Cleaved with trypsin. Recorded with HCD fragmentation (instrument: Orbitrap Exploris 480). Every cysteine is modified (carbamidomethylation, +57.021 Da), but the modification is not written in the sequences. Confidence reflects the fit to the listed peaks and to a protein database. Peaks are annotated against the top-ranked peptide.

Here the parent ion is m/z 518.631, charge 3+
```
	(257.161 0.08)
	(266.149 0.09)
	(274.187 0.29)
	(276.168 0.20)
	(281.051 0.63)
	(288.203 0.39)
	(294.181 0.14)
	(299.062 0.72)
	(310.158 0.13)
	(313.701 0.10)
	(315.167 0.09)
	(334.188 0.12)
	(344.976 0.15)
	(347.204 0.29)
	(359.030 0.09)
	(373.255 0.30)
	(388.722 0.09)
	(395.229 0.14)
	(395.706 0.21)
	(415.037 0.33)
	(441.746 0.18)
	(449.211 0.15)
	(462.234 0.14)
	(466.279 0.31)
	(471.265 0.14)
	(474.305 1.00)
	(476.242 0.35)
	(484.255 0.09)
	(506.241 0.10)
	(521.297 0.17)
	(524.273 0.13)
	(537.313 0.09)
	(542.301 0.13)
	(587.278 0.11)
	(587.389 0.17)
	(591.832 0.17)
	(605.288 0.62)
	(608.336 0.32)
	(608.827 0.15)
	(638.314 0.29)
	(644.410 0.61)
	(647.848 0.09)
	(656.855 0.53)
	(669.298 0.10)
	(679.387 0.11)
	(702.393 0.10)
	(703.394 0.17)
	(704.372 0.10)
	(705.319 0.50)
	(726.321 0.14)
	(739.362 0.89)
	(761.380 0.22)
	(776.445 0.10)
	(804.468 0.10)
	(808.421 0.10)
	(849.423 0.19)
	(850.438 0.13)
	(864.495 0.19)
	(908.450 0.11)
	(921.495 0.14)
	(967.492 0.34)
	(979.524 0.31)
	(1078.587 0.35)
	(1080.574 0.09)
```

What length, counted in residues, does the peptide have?
14 amino acid residues.

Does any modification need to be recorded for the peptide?
No, none to report.

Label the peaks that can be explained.
274.19	y2 +VR
373.26	y3 +V
474.31	y4 +T
587.39	y5 +L
644.41	y6 +G
864.50	y8 +GY
979.52	y9 +D
1078.59	y10 +V
608.34	y11²⁺ +H
656.86	y12²⁺ +P
967.49	b9
484.26	b9²⁺
1080.57	b10 +L
257.16	y2-NH3
313.70	y6-H2O²⁺
647.85	y12-H2O²⁺
334.19	internal PHV
669.30	internal PHVDGY

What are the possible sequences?
1. LKPHVDGYGLTVVR (confidence 99%)

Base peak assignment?
m/z 474.305 is y4: the last 4 residues (TVVR), charge 1+.

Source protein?
SPFH domain-containing protein (HNV28_27970, A0A4Y6CEV3), residues 202 to 215; it is shared, with other genes numbering 1.

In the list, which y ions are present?
y2, y3, y4, y5, y6, y8, y9, y10, y11 and y12.

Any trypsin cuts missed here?
There are none.